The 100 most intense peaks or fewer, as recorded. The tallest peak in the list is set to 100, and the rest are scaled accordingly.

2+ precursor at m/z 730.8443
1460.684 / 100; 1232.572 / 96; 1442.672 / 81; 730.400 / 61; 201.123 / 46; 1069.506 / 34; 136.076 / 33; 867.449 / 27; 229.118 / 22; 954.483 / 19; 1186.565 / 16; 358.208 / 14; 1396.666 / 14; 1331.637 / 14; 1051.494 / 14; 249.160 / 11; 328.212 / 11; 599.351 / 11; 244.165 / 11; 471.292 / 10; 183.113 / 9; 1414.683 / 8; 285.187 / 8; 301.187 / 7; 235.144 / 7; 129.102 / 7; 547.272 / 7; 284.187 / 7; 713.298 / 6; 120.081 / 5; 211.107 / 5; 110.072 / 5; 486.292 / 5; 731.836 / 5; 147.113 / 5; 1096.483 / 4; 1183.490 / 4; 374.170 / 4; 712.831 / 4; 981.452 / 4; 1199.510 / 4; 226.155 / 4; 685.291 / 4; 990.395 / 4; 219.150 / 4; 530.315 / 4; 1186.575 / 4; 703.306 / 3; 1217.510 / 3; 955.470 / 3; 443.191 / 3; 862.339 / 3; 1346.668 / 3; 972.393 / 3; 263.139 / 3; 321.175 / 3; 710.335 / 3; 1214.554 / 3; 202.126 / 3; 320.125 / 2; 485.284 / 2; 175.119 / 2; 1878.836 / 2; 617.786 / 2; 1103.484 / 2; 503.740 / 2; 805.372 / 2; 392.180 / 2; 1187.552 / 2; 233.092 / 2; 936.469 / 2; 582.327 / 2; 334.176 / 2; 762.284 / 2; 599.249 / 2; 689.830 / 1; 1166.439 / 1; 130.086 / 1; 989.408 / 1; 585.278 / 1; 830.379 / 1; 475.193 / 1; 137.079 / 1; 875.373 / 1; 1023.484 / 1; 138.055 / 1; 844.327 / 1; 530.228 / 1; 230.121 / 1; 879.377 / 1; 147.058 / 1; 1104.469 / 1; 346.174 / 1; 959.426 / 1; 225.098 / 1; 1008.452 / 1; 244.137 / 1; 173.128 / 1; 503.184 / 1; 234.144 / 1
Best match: EVYS[Formyl]SHMQLGGPK, probability 90%
Modified residues: formylation on S4; Monoisotopic mass: 1459.6766 Da; Precursor mass error: -1.7 ppm; Matched intensity: 60%; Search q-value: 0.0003; Precursor neutral mass: 1459.674 Da; Residues whose order the peaks leave open: H6-M7
Fragment annotation:
imm(H): 110.072
y1-H2O: 129.102
y1-NH3: 130.086
imm(Y): 136.076
imm(Y) 13C: 137.079
y1: 147.113
a2: 201.123
a2 13C: 202.126
b2-H2O: 211.107
internal SH: 225.098
y2-H2O: 226.155
b2: 229.118
b2 13C: 230.121
internal VY-CO: 235.144
y2: 244.165
internal VY: 263.139
y3: 301.187
y4: 358.208
b3-H2O: 374.170
b3: 392.180
y5: 471.292
internal YS[Formyl]SH: 503.184
y6-NH3: 582.327
y6: 599.351
b7-H2O: 844.327
b7: 862.339
y8: 867.449
y9-H2O: 936.469
y9: 954.483
b8-H2O: 972.393
b8: 990.395
y10-H2O: 1051.494
y10: 1069.506
b9: 1103.484
b11-H2O: 1199.510
y11-H2O: 1214.554
y11: 1232.572
y12: 1331.637
parent: 1460.684

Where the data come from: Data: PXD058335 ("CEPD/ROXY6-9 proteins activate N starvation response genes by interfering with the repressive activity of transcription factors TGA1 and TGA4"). The biological source of the sample is Arabidopsis thaliana. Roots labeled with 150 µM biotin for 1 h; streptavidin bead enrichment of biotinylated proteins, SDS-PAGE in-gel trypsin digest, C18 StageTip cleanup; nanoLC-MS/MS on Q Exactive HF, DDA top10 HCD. Sample details: strain: Col-0; material: root; treatment: biotin 150 µM, 1 h; extract: streptavidin pull-down of biotinylated proteins. Proteolysis: trypsin. Acquisition instrument: Q Exactive HF. Note that fragments of known charge are reported as if singly charged.